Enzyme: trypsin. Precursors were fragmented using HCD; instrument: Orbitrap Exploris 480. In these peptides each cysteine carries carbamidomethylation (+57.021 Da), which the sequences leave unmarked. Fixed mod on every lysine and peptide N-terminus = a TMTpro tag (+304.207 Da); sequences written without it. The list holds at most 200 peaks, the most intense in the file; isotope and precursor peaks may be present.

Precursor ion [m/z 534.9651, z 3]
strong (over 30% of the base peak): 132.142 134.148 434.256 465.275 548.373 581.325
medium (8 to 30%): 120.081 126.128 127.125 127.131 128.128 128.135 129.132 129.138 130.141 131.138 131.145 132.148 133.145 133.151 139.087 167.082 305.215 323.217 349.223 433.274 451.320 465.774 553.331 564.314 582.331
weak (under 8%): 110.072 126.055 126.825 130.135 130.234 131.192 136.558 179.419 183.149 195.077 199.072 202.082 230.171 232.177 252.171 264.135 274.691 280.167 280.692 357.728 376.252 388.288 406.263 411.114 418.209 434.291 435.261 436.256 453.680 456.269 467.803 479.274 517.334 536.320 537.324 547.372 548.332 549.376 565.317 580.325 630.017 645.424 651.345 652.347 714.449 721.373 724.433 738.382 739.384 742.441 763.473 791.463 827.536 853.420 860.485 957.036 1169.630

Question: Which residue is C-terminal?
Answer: Lysine, K.

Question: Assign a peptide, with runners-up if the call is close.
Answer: EFPLS(ph)PPK - 99%

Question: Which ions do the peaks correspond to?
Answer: y1 451.320, y2 548.373, y2^2 274.691, y3 645.424, y3^2 323.217, y7 1169.630, b1 434.256, b2 581.325, b4 791.463, y1-NH3 434.291, y4-H3PO4 714.449, y4-H3PO4^2 357.728, y5-H3PO4 827.536, b5-H3PO4 860.485, a1 406.263, a2 553.331, a4 763.473, imm. F 120.081, tag ion 305.215, tag reporter 126.128, tag reporter 127.125, tag reporter 127.131, tag reporter 128.128, tag reporter 128.135, tag reporter 129.132, tag reporter 129.138, tag reporter 130.135, tag reporter 130.141, tag reporter 131.138, tag reporter 131.145, tag reporter 132.142, tag reporter 132.148, tag reporter 133.145, tag reporter 133.151, tag reporter 134.148, b1+i 435.261, y2+i 549.376, b2+i 582.331

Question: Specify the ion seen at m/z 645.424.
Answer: m/z: 645.424 | Ion: y3 | Description: the last 3 residues (PPK), charge 1+

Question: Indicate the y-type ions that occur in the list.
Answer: y1, y2, y3 and y7.